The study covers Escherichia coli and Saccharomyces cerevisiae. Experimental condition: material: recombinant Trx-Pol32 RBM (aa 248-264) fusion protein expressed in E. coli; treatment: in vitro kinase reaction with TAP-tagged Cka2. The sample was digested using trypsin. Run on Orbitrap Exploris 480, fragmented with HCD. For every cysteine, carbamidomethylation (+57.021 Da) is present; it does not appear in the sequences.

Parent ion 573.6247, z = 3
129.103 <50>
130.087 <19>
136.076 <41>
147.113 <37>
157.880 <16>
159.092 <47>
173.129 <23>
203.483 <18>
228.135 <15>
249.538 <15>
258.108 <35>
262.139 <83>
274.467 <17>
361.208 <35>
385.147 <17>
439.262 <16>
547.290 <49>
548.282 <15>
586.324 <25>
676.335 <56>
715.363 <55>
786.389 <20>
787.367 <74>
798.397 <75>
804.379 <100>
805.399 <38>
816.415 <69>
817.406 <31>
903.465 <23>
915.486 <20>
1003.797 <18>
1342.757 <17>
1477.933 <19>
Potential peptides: {"KLNTEETVQEWVDK": 0.99}
Modifications: none; Chemical formula: C75H119N19O27; Mass error: -0.0 ppm; Intensity explained: 76%; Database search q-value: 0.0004; Source protein: Tyrosine--tRNA ligase (tyrS, P0AGK0); Order not fixed by the main ion series: K1-E5
Annotation: 129.103 y1-H2O | 130.087 y1-NH3 | 147.113 y1 | 159.092 imm(W) | 228.135 int(LN) | 258.108 int(QE) | 262.139 y2 | 361.208 y3 | 439.262 b4-H2O | 547.290 y4 | 586.324 b5 | 676.335 y5 | 715.363 b6 | 786.389 y6-H2O | 787.367 y6-NH3 | 798.397 b7-H2O | 804.379 y6 | 816.415 b7 | 903.465 y7 | 915.486 b8